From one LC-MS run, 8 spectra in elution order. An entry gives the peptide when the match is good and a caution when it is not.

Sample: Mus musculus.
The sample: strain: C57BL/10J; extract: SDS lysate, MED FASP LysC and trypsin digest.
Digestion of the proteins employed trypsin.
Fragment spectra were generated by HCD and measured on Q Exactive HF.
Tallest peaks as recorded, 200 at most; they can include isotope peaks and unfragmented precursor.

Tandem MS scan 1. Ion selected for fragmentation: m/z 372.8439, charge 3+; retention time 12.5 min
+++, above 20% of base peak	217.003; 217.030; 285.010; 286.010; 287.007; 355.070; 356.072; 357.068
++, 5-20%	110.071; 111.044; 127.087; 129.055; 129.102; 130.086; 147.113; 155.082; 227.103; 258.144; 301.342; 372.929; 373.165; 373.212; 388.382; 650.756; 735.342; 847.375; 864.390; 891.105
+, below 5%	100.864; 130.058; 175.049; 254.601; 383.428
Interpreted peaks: nothing assigned
Best match: no peptide assigned
Measured neutral mass: 1115.510 Da

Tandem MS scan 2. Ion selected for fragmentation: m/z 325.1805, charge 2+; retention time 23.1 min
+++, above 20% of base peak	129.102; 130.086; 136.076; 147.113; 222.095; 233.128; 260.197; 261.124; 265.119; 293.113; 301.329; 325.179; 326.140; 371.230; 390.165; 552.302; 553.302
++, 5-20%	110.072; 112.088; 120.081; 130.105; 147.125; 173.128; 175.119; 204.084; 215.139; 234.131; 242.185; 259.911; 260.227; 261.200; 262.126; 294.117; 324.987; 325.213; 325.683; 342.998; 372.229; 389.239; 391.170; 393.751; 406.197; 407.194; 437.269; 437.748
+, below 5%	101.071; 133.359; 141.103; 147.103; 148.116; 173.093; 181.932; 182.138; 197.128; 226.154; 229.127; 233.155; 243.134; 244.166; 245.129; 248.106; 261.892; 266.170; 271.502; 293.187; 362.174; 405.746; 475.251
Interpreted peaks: nothing assigned
Best match: unidentified
Measured neutral mass: 648.346 Da

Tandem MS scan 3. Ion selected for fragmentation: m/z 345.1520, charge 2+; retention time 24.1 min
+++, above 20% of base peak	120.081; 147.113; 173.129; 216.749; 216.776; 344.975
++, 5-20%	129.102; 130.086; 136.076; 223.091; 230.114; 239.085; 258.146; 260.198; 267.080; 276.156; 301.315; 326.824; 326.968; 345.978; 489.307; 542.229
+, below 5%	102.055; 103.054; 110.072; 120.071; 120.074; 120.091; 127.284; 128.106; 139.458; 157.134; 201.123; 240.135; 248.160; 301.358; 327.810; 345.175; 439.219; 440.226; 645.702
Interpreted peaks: nothing assigned
Best match: none found
Measured neutral mass: 688.289 Da

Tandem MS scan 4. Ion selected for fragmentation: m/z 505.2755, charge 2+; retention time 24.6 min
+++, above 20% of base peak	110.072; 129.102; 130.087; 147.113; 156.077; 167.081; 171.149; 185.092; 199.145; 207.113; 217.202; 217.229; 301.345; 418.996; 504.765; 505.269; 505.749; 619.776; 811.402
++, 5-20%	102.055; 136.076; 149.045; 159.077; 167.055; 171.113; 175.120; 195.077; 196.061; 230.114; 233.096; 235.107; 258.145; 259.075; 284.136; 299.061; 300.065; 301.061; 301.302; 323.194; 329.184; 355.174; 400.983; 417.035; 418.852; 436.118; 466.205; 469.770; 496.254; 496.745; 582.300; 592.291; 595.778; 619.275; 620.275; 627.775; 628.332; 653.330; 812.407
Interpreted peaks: nothing assigned
Best match: none found
Measured neutral mass: 1008.536 Da

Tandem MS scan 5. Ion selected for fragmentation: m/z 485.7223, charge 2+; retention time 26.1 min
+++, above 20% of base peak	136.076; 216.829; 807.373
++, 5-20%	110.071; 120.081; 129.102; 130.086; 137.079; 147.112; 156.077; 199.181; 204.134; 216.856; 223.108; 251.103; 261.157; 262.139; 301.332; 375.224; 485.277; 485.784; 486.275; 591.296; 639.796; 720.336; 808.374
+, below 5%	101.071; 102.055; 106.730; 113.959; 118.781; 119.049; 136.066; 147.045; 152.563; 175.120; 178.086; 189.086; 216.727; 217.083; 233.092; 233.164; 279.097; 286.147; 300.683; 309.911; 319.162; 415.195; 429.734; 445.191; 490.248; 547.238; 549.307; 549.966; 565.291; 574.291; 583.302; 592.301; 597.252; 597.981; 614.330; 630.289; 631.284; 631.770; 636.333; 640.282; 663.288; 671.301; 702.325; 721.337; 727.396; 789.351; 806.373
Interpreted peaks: 147.11 -> y1 +K, 262.14 -> y2 +D, 375.22 -> y3 +L, 490.25 -> y4 +D, 591.30 -> y5 +T, 720.34 -> y6 +E, 807.37 -> y7 +S, 251.10 -> b2 +YS, 129.10 -> y1-18, 130.09 -> y1-17, 702.33 -> y6-18, 789.35 -> y7-18, 233.09 -> b2-18, 223.11 -> a2, 189.09 -> internal SE-28, 217.08 -> internal SE, 445.19 -> internal TDLD, 102.06 -> imm(E), 136.08 -> imm(Y), 137.08 -> imm(Y) isotope, 592.30 -> y5 isotope, 721.34 -> y6 isotope, 808.37 -> y7 isotope
Best match: YSETDLDK [confident]
Precursor mass error: +1.0 ppm; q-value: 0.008; Measured neutral mass: 969.430 Da; Residues whose order the peaks leave open: none

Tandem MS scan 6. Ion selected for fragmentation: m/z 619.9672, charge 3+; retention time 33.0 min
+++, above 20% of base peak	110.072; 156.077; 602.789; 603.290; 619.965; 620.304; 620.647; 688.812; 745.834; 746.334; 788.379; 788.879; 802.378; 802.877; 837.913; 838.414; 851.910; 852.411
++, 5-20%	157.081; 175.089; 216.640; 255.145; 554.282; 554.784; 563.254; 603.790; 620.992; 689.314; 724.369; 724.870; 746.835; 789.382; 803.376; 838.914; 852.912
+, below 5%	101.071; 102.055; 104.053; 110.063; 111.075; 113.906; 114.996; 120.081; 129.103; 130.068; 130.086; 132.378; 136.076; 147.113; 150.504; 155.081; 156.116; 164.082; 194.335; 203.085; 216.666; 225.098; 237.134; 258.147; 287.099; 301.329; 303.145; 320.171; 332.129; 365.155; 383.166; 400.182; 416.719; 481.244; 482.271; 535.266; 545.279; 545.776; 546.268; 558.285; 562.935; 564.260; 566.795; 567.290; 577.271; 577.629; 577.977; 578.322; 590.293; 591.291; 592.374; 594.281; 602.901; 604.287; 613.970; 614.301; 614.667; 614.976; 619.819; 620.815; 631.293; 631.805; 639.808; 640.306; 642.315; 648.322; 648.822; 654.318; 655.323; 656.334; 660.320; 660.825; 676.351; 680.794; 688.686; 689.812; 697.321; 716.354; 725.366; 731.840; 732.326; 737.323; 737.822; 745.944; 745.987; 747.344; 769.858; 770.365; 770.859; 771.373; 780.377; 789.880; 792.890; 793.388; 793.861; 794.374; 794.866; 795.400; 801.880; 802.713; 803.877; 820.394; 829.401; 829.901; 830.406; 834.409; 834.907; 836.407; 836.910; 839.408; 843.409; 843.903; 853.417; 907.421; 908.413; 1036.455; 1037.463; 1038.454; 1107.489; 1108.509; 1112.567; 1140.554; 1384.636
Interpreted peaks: nothing assigned
Best match: unknown
Measured neutral mass: 1856.880 Da

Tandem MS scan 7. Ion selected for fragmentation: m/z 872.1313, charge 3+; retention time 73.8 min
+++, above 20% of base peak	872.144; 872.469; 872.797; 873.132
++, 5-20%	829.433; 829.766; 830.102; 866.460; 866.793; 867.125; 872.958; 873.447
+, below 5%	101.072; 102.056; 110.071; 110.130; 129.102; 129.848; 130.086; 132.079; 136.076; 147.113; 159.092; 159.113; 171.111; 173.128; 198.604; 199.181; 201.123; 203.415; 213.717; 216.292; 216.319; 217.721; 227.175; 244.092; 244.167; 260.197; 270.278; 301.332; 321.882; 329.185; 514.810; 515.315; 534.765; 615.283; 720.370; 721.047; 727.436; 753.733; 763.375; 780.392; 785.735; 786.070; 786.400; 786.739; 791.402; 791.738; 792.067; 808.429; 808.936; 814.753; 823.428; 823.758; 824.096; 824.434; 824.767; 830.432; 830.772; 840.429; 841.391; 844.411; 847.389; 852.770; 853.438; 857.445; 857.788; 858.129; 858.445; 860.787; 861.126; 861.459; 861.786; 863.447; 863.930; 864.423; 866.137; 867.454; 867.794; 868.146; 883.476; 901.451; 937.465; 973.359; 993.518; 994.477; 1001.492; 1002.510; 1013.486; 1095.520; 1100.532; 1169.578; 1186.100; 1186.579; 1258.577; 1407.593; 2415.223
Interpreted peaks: nothing assigned
Best match: unknown
Measured neutral mass: 2613.372 Da

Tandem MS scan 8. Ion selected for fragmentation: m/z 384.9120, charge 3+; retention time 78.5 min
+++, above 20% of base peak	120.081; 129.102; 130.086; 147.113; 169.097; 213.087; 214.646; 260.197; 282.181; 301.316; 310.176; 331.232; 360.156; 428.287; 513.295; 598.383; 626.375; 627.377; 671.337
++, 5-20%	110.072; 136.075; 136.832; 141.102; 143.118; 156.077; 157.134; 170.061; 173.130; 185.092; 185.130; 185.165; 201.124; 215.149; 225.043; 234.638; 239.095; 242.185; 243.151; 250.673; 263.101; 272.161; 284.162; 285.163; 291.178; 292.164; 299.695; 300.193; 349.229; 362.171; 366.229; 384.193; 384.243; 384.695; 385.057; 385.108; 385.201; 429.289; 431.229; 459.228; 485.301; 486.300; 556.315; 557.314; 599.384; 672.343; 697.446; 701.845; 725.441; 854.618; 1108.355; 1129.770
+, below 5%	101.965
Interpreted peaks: 147.11 -> y1 +K, 260.20 -> y2 +L, 331.23 -> y3 +A, 428.29 -> y4 +P, 214.65 -> y4^2+, 513.30 -> b4, 626.38 -> b5 +L, 725.44 -> b6 +V, 129.10 -> y1-18, 130.09 -> y1-17, 242.19 -> y2-18, 485.30 -> a4, 598.38 -> a5, 697.45 -> a6, 282.18 -> internal PAL, 215.15 -> y4^2+ isotope, 429.29 -> y4 isotope, 486.30 -> a4 isotope, 599.38 -> a5 isotope, 627.38 -> b5 isotope
Best match: WRGLLVPALK [probable]
Precursor mass error: -3.2 ppm; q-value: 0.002; Measured neutral mass: 1151.714 Da; Residues whose order the peaks leave open: W1-L4